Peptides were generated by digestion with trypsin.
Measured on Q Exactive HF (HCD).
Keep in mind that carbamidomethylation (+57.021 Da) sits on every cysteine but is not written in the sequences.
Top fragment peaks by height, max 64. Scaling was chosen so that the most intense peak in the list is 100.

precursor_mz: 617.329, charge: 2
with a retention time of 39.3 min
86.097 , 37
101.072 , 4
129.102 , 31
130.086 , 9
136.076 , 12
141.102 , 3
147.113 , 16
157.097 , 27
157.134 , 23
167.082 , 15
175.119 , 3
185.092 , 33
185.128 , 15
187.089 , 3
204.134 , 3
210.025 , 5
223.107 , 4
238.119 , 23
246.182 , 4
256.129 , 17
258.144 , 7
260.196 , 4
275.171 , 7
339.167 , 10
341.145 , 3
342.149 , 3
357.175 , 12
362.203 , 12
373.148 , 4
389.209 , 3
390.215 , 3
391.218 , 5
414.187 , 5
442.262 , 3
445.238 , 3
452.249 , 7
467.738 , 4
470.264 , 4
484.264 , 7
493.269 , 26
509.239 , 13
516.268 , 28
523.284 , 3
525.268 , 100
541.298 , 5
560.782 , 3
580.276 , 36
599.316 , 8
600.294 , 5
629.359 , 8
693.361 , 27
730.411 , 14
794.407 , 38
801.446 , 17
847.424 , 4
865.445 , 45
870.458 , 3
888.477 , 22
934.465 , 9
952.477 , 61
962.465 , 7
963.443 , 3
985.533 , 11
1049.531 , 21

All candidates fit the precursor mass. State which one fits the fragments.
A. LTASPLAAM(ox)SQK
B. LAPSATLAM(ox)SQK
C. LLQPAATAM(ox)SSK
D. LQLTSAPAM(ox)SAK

Option B, LAPSATLAM(ox)SQK. The matched b and y ions number 7 for A, 14 for B, 2 for C and 2 for D.

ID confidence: almost certain
Explained peaks:
147.11 → y1
275.17 → y2
362.20 → y3
509.24 → y4
580.28 → y5
693.36 → y6
794.41 → y7
865.45 → y8
952.48 → y9
1049.53 → y10
525.27 → y10^2+
560.78 → y11^2+
185.13 → b2
541.30 → b6
129.10 → y1-18
130.09 → y1-17
258.14 → y2-17
445.24 → y4-64
629.36 → y6-64
730.41 → y7-64
801.45 → y8-64
888.48 → y9-64
934.47 → y9-18
467.74 → y9-18^2+
985.53 → y10-64
493.27 → y10-64^2+
516.27 → y10-18^2+
523.28 → b6-18
157.13 → a2
157.10 → internal PS-28
167.08 → internal PS-18
185.09 → internal PS
238.12 → internal APS-18
256.13 → internal APS
357.18 → internal PSAT
470.26 → internal PSATL
86.10 → immonium L/I
101.07 → immonium Q